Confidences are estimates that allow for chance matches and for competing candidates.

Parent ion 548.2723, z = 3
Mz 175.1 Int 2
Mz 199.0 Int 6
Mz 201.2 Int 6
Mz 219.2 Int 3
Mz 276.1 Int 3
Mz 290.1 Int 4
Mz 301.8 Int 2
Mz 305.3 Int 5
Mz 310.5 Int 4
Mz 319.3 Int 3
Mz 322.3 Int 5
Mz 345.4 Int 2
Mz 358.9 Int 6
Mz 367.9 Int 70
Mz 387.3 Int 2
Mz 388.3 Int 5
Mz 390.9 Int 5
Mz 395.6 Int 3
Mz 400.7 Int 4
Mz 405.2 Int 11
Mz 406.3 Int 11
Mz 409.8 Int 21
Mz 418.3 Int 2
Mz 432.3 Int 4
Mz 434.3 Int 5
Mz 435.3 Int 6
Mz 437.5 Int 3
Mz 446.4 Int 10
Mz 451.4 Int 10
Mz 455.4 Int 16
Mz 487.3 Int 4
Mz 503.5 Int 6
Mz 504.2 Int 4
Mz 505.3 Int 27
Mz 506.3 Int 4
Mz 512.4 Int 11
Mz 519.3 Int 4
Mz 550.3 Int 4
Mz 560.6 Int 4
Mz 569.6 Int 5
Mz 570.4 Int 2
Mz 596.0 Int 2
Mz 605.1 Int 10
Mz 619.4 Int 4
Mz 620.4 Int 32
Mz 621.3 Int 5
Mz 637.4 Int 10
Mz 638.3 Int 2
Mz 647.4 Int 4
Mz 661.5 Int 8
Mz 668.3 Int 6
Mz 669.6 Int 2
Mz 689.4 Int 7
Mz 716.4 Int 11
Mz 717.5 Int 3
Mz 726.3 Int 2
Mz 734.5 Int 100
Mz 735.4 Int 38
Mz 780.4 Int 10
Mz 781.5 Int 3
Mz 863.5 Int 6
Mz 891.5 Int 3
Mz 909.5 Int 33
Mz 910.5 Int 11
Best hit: [iTRAQ8plex]-TVDC[Carbamidomethyl]EPSDLFR 0.99
PTMs: an iTRAQ 8-plex tag on the N-terminus and carbamidomethylation on C4; Molecular formula: C63[13C]7H111N18[15N]O24S; Theoretical neutral mass: 1641.7975 Da; Matched intensity: 74%; Cleavages seen: 10 of 10; Neutral mass: 1641.795 Da; Termini: one end was not made by the enzyme
Ion assignments: y1 +R = 175.1; y2 +F = 322.3; y3 +L = 435.3; y4 +D = 550.3; y5 +S = 637.4; y5(2+) = 319.3; y6 +P = 734.5; y6(2+) = 367.9; y7 +E = 863.5; y7(2+) = 432.3; y8(2+) +C[Carbamidomethyl] = 512.4; b1 +[iTRAQ8plex]-T = 406.3; b2 +V = 505.3; b3 +D = 620.4; b4 +C[Carbamidomethyl] = 780.4; b5 +E = 909.5; b5(2+) = 455.4; b8(2+) +PSD = 605.1; b9(2+) +L = 661.5; y3-NH3 = 418.3; y6-H2O = 716.4; b2-H2O = 487.3; b5-H2O = 891.5; b5-H2O(2+) = 446.4; b2 iso1 = 506.3; b3 iso1 = 621.3; y5 iso1 = 638.3; y6-H2O iso1 = 717.5; y6 iso1 = 735.4; b4 iso1 = 781.5; b5 iso1 = 910.5

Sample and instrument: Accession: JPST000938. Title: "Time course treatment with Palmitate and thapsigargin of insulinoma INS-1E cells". Sample organism: Rattus rattus. Sample conditions: material: INS-1E insulinoma cells; strain: INS-1E. Proteolysis: trypsin. Fragment spectra were generated by CID and measured on LTQ Orbitrap Velos. Fragments were measured at unit resolution, so match them within 0.5 m/z.